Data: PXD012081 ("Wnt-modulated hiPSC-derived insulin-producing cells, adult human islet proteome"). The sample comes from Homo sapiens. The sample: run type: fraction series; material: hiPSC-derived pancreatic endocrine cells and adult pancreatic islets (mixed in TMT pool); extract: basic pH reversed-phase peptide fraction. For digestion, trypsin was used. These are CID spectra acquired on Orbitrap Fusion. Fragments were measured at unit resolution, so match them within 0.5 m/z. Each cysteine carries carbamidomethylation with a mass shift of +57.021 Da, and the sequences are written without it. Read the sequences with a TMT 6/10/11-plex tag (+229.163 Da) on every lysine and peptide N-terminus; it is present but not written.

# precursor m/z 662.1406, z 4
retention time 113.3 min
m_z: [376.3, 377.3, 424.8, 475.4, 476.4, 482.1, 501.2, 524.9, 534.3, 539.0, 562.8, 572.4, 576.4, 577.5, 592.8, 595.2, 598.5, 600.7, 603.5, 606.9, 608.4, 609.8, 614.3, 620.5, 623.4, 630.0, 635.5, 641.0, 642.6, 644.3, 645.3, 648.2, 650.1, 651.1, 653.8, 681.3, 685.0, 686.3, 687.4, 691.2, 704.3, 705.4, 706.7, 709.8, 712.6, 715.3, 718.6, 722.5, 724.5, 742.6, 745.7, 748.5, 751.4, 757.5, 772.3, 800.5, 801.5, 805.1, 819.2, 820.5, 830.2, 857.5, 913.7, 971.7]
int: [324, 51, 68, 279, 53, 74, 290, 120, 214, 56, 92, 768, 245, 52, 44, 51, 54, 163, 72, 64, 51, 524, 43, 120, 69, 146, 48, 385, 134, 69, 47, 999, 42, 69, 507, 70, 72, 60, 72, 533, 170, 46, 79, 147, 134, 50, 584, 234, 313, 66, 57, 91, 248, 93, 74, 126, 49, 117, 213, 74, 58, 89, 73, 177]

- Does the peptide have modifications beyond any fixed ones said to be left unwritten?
  Nope.

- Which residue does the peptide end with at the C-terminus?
  K, lysine.

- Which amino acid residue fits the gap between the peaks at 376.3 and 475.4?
  The match is valine (V): gap 99.1, residue mass 99.1.

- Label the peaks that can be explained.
  376.3  y_1
475.4  y_2
576.4  y_3
704.3  y_4
653.8  b_7++
722.5  b_8++
501.2  b_9+++
800.5  b_10++
534.3  b_10+++
857.5  b_11++
609.8  b_12+++
971.7  b_13++
648.2  b_13+++
691.2  b_14+++
724.5  b_15+++
820.5  a_3
572.4  b_6++ or b_11+++
377.3  y_1 iso1
476.4  y_2 iso1
577.5  y_3 iso1
705.4  y_4 iso1

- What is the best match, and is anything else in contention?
  NFKPVVYHGVNLDQTVK (confident)

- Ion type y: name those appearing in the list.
  y1, y2, y3 and y4.